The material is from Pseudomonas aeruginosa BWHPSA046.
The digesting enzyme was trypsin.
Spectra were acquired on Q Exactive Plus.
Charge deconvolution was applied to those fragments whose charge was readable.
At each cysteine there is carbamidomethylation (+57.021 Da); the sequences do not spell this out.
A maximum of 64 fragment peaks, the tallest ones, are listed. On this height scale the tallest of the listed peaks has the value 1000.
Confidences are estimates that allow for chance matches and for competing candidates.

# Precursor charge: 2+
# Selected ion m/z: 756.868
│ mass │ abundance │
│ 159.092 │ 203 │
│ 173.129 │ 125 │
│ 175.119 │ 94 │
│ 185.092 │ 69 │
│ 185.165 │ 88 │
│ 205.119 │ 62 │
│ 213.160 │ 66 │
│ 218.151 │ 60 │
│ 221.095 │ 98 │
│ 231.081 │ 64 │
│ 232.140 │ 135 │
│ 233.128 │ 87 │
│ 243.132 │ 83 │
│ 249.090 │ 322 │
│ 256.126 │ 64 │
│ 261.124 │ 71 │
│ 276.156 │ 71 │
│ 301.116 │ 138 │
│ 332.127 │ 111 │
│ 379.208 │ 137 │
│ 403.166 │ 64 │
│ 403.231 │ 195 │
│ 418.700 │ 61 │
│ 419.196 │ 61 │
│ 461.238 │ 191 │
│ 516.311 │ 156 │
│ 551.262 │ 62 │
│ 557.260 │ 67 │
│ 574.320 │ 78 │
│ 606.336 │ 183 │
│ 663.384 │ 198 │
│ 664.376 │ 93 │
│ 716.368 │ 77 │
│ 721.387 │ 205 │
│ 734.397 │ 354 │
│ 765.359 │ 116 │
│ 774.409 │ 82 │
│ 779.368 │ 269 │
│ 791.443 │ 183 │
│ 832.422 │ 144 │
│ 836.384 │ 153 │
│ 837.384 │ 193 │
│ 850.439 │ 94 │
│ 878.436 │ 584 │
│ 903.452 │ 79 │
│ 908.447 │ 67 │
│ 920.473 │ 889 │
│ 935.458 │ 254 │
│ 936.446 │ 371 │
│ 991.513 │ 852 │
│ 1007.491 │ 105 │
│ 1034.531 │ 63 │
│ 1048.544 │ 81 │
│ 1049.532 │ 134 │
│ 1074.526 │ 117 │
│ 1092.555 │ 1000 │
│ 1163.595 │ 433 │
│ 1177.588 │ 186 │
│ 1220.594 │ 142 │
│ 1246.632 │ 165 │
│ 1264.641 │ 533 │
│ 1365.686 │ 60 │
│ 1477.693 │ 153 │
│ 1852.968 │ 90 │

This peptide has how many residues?
13 residues long.

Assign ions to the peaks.
175.12: y1 +R
232.14: y2 +G
379.21: y3 +F
606.34: y5 +NL
734.40: y6 +Q
920.47: y7 +W
991.51: y8 +A
1092.56: y9 +T
1163.60: y10 +A
1264.64: y11 +T
1365.69: y12 +T
249.09: b2 +M(+15.99)T
903.45: y7-17
1246.63: y11-18
185.09: b2-64
231.08: b2-18
332.13: b3-18
403.17: b4-18
221.10: a2
159.09: imm. W

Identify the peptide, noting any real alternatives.
M(+15.99)TTATAWQNLFGR - 99%

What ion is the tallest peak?
The signal at m/z 1092.555 is annotated y9: the last 9 residues (TAWQNLFGR), charge 1+.

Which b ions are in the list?
b2.

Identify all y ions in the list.
y1, y2, y3, y5, y6, y7, y8, y9, y10, y11 and y12.